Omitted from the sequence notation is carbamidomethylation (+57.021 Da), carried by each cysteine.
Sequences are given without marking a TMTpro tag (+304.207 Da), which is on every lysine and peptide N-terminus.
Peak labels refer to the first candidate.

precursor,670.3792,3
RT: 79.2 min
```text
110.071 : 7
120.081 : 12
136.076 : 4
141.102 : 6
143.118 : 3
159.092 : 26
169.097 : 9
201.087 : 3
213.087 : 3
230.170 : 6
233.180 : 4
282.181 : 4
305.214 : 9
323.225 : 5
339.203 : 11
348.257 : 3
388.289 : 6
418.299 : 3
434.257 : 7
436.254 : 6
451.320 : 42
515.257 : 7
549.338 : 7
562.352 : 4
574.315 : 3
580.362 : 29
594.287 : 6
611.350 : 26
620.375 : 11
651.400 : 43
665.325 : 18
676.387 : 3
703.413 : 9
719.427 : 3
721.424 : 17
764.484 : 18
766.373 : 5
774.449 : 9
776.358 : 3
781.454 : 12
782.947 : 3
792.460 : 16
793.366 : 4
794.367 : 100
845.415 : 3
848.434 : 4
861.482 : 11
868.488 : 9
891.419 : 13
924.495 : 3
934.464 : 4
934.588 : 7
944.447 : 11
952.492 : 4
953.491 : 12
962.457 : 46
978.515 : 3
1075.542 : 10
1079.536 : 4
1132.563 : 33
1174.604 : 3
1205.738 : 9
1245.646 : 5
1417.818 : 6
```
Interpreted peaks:
451.320 y1+
580.362 y2+
651.400 y3+
764.484 y4+
934.588 y6+
434.257 b1+
594.287 b2+
665.325 b3+
794.367 b4+
891.419 b5+
962.457 b6+
1075.542 b7+
1132.563 b8+
1245.646 b9+
562.352 y2-H2O+
776.358 b4-H2O+
944.447 b6-H2O+
766.373 a4+
934.464 a6+
141.102 int. PA-CO
169.097 int. PA
201.087 int. AE
282.181 int. PAL
339.203 int. PALG
305.214 tag ion
Rank 1: ECAEPALGLLAEK (almost certain, 99%)
Modified residues: only the fixed ones; Molecular formula: C76[13C]14H151N17[15N]4O27S; Monoisotopic mass: 2008.1160 Da; Backbone bonds with an ion: 12 of 12; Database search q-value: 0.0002; Protein: Acid-sensing ion channel 2 (Asic2, Q62962); Location: 341-353; Protein's organism: Rattus norvegicus; Precursor neutral mass: 2008.116 Da; Stretches of unproven order: none

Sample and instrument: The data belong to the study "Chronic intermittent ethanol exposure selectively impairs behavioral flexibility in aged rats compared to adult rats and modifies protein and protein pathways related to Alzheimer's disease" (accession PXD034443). Source species: Rattus norvegicus. Sample details: material: hippocampus; time: aged (70 weeks old at start); tmt mix: ethanol gavage and water gavage rats; fraction: 22. Protein digestion was performed with trypsin. Data were collected on Q Exactive HF.